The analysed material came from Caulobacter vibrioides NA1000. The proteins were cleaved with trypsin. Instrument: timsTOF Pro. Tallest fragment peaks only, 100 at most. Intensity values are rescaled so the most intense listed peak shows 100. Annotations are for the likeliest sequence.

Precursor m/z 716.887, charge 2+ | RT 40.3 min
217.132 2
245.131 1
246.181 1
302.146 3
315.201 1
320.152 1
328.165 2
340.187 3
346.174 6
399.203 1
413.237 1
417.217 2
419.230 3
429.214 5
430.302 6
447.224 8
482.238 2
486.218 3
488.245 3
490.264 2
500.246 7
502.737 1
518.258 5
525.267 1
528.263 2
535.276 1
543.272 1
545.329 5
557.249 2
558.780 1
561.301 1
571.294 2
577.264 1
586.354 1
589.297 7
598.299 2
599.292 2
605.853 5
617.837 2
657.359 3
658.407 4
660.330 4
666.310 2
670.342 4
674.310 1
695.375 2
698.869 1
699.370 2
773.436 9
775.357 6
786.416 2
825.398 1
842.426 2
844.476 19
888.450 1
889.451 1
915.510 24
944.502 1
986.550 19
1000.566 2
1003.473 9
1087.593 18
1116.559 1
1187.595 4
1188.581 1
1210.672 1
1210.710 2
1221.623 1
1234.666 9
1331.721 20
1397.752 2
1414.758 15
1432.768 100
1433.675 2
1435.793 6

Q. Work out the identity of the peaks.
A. 1432.768 parent, 915.510 y9, 1331.721 y13, 986.550 y10, 844.476 y8, 1087.593 y11, 1234.666 y12, 773.436 y7, 1003.473 b10, 447.224 b4, 589.297 b6, 500.246 b5-H2O, 346.174 b3, 430.302 y4, 775.357 b8, 518.258 b5, 429.214 b4-H2O, 545.329 y5, 658.407 y6, 1187.595 b12, 660.330 b7, 657.359 y13-H2O 2+, 419.230 a4, 571.294 b6-H2O, 328.165 b3-H2O, 617.837 y12 2+, 490.264 a5, 1116.559 b11, 413.237 internal IDLA, 246.181 y2, 561.301 a6, 888.450 b9

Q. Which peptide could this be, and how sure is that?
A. TPFTAAADIDLAVK
Estimated confidence: secure

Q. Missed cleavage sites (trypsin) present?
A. No.